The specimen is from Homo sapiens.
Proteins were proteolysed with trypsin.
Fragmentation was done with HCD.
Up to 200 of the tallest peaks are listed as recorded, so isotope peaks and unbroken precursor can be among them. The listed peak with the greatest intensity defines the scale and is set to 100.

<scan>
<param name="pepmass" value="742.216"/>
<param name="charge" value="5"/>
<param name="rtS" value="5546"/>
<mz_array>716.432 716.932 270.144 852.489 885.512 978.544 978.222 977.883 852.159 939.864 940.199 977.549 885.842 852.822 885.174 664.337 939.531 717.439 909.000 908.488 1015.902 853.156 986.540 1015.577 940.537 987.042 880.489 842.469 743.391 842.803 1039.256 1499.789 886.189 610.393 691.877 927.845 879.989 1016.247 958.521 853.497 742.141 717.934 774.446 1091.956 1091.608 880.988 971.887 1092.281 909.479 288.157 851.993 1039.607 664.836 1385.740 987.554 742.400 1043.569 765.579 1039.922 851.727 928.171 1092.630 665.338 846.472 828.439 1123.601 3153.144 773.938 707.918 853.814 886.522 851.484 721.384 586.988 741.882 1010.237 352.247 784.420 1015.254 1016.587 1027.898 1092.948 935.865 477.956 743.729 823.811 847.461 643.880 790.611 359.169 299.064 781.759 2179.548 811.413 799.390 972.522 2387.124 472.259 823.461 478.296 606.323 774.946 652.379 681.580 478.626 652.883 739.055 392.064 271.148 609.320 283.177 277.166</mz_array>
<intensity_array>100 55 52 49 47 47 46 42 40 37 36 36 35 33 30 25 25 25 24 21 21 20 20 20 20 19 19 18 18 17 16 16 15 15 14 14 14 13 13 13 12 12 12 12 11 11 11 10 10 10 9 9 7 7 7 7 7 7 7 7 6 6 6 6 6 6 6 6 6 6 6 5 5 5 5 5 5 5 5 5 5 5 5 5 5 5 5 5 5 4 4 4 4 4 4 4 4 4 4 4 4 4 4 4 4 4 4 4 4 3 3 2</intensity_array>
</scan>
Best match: STVFGTALNYVSLRILGVGPDDPDLVRARNILHK [0.90]
PTMs: none
Elemental formula: C166H272N48O48
Monoisotopic mass: 3706.0319 Da
Intensity explained: 59%
Backbone bonds with an ion: 13 of 33
From protein: Lanosterol synthase (LSS, P48449)
Protein positions: 149-182
Fragment assignments: 610.393 is y10^2+ | 716.432 is y12^2+ | 477.956 is y12^3+ | 773.938 is y13^2+ | 879.989 is y15^2+ | 586.988 is y15^3+ | 908.488 is y16^2+ | 986.540 is y18^2+ | 852.159 is y23^3+ | 885.174 is y24^3+ | 939.531 is y25^3+ | 977.549 is y26^3+ | 1015.254 is y27^3+ | 1091.608 is y30^3+ | 288.157 is b3 | 664.337 is b7 | 707.918 is y12-NH3^2+ | 270.144 is b3-H2O | 652.379 is int. PDLVRA | 271.148 is b3-H2O M+1 | 665.338 is b7 M+1 | 716.932 is y12^2+ M+1 | 717.439 is y12^2+ M+2 | 852.489 is y23^3+ M+1 | 852.822 is y23^3+ M+2 | 853.156 is y23^3+ M+3 | 880.489 is y15^2+ M+1 | 880.988 is y15^2+ M+2 | 885.512 is y24^3+ M+1 | 885.842 is y24^3+ M+2 | 939.864 is y25^3+ M+1 | 940.199 is y25^3+ M+2 | 940.537 is y25^3+ M+3 | 977.883 is y26^3+ M+1 | 978.222 is y26^3+ M+2 | 987.042 is y18^2+ M+1